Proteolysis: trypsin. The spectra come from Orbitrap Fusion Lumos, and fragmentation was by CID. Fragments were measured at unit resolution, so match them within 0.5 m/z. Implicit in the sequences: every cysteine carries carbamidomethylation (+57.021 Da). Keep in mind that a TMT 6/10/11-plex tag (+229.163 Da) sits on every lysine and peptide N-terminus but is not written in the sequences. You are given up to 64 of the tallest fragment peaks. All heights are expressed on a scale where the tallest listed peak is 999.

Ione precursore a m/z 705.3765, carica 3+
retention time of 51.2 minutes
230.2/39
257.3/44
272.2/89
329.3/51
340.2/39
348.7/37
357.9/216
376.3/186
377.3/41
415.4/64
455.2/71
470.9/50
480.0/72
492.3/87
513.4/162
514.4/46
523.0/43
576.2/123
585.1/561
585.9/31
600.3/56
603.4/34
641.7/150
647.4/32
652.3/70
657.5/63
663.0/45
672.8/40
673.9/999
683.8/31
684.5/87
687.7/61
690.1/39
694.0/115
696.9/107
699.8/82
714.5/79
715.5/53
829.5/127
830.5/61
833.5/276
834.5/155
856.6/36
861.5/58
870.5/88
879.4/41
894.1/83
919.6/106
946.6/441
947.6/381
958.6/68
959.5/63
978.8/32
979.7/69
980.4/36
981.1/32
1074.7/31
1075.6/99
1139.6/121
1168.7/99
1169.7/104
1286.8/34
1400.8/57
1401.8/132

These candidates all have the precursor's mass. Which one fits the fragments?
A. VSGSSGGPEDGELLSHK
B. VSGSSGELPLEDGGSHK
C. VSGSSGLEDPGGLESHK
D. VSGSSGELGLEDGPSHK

Choose B, VSGSSGELPLEDGGSHK. Matches among the b and y ions: 7 for A, 19 for B, 9 for C and 13 for D.

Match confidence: secure, 99%
What each peak is:
- 585.1: y9^2
- 946.6: b8
- 833.5: b7
- 357.9: y5^2 or y8^3
- 376.3: y1
- 513.4: y2
- 834.5: b7+i
- 641.7: y10^2
- 829.5: y6
- 696.9: y11-H2O^2
- 1168.7: y9
- 699.8: precursor-H2O^3
- 714.5: y5
- 455.2: b3-H2O
- 958.6: y7
- 415.4: y6^2
- 657.5: y4
- 830.5: y6+i
- 1400.8: b12
- 600.3: y3
- 329.3: b1
- 514.4: y2+i
- 257.3: y2^2
- 377.3: y1+i
- 647.4: b5